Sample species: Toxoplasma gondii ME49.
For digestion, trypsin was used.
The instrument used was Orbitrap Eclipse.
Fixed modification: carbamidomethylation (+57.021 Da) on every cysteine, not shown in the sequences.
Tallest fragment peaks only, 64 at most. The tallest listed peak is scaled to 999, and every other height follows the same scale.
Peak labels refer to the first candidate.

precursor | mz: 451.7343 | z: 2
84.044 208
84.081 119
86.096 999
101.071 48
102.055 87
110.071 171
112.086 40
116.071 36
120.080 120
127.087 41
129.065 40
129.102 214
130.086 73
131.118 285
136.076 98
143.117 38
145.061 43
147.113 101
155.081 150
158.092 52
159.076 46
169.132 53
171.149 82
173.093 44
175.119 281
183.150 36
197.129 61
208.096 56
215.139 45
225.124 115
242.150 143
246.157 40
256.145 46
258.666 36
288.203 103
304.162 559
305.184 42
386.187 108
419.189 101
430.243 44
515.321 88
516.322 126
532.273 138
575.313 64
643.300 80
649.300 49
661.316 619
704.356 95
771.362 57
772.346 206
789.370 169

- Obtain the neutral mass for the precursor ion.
  901.454 Da, from (m/z − 1.00728) × 2.

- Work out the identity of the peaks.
  y1 +R 175.12
y2 +E 304.16
y3 +D 419.19
y4 +L 532.27
y5 +E 661.32
y6 +Q 789.37
b2 +LQ 242.15
y1-NH3 158.09
y5-H2O 643.30
y6-H2O 771.36
y6-NH3 772.35
y6-H2O++ 386.19
b2-NH3 225.12
Imm-E-H2O 84.04
Imm-L/I 86.10
Imm-Q 101.07
Imm-E 102.06
Imm-R-NH3 112.09

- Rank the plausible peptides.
  LQELDER
ID confidence: 0.98

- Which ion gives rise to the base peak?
  That's Imm-L/I at m/z 86.096, in other words the immonium ion of leucine or isoleucine.